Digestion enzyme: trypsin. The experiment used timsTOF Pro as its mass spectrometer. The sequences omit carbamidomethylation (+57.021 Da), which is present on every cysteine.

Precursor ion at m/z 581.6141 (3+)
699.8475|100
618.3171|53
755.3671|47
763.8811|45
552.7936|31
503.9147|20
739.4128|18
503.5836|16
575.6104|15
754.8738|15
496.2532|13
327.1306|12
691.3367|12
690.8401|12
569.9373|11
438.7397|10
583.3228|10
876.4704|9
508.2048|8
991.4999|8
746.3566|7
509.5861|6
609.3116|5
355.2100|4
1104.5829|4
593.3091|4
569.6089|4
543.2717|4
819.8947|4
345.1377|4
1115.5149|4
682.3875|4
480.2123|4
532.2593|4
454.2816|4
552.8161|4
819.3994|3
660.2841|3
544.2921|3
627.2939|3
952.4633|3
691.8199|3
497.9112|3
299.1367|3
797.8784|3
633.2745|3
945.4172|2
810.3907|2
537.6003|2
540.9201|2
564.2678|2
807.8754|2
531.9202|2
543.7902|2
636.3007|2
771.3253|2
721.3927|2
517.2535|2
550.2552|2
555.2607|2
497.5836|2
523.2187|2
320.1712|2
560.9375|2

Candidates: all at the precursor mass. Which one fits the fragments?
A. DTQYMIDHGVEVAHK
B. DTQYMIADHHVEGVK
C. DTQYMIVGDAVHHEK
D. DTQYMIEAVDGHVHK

DTQYMIDHGVEVAHK, candidate A. The number of matched b and y ions is 16 for A, 9 for B, 9 for C and 9 for D.

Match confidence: almost certain, 99%
Assigned peaks: y(12)++ (699.8475) | y(11)++ (618.3171) | y(13)-NH3++ (755.3671) | y(13)++ (763.8811) | y(10)++ (552.7936) | y(7) (739.4128) | prec-H2O+++ (575.6104) | y(13)-H2O++ (754.8738) | y(9)++ (496.2532) | b(3)-H2O (327.1306) | y(12)-NH3++ (691.3367) | y(12)-H2O++ (690.8401) | y(8)++ (438.7397) | y(5) (583.3228) | y(8) (876.4704) | b(4) (508.2048) | y(9) (991.4999) | y(13)+++ (509.5861) | y(11)-H2O++ (609.3116) | y(3) (355.2100) | y(10) (1104.5829) | y(14)+++ (543.2717) | b(3) (345.1377) | y(6) (682.3875) | a(4) (480.2123) | y(4) (454.2816) | y(10)-H2O++ (543.7902)